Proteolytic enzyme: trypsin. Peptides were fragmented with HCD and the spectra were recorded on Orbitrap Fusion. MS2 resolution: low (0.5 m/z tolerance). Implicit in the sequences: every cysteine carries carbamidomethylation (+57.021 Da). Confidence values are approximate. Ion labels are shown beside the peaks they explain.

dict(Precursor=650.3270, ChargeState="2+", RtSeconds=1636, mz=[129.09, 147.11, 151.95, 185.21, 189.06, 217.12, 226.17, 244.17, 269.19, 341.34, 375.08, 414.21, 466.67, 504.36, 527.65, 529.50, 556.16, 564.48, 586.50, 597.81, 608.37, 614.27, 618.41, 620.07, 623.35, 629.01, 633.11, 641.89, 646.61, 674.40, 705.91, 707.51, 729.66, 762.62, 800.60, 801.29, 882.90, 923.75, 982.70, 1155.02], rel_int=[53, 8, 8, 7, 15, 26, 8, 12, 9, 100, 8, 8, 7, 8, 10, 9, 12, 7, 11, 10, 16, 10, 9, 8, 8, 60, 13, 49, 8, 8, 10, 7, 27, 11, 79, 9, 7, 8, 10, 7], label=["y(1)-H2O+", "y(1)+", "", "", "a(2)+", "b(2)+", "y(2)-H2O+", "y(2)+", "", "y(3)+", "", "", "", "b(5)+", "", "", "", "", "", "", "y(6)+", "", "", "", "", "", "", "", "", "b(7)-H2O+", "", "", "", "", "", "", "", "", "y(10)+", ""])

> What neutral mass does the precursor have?
M = (m/z − 1.00728) × 2 = 1298.639 Da.

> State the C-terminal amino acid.
Residue: lysine (K).

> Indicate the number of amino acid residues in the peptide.
A total of 13 residues.

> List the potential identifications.
* SETDATSPAVPPK (confidence 99%)

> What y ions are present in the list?
y1, y2, y3, y6 and y10.

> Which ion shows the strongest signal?
At m/z 341.34: y(3)+, corresponding to the last 3 residues (PPK), charge 1+.

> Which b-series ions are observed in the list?
b2 and b5.

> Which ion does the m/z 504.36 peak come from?
m/z: 504.36 | Ion: b(5)+ | Description: the first 5 residues (SETDA), charge 1+